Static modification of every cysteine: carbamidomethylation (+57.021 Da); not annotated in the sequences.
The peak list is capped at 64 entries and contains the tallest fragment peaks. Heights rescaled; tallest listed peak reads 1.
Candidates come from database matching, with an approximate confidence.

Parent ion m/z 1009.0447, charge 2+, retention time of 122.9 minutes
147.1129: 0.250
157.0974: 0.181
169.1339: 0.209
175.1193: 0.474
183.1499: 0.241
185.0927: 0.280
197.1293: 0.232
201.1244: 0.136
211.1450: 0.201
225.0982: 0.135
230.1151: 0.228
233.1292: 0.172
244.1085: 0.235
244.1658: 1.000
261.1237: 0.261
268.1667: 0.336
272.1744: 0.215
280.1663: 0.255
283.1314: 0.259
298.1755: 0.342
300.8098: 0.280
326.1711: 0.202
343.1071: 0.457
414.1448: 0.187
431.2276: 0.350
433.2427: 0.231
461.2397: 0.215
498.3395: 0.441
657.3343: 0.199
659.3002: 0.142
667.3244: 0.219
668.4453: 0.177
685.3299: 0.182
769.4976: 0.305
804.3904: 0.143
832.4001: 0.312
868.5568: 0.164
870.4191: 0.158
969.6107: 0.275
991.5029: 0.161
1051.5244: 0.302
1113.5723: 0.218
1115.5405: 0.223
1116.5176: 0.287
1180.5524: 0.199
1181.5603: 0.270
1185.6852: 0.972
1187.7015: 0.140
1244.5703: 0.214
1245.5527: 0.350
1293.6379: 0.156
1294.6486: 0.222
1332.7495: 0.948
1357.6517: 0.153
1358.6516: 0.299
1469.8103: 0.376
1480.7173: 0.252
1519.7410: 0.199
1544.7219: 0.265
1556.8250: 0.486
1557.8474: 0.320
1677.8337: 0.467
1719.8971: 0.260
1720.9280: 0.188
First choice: SPIYSHFSETVTGLPIIR
Est. probability: 99%
Modified residues: none
Chemical formula: C93H145N23O27
Monoisotopic mass: 2016.0680 Da
Precursor mass error: +3.4 ppm
Explained intensity: 43%
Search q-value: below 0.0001
Ion assignments: 157.0974 -> a2, 175.1193 -> y1, 185.0927 -> b2, 268.1667 -> int GLP, 280.1663 -> b3-H2O, 298.1755 -> b3, 433.2427 -> a4, 461.2397 -> b4, 498.3395 -> y4, 657.3343 -> a6, 667.3244 -> b6-H2O, 668.4453 -> y6, 685.3299 -> b6, 769.4976 -> y7, 832.4001 -> b7, 868.5568 -> y8, 969.6107 -> y9, 1185.6852 -> y11, 1332.7495 -> y12, 1469.8103 -> y13, 1519.7410 -> b14, 1556.8250 -> y14, 1719.8971 -> y15

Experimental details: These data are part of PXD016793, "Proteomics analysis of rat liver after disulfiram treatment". The biological material was derived from Rattus norvegicus. The sample: strain: Sprague-Dawley; material: liver; treatment: disulfiram; dose: 100 mg/kg body weight; medium: standard diet; time: 12 weeks. Proteins were digested with trypsin. Instrument: Q Exactive (fragmentation by HCD).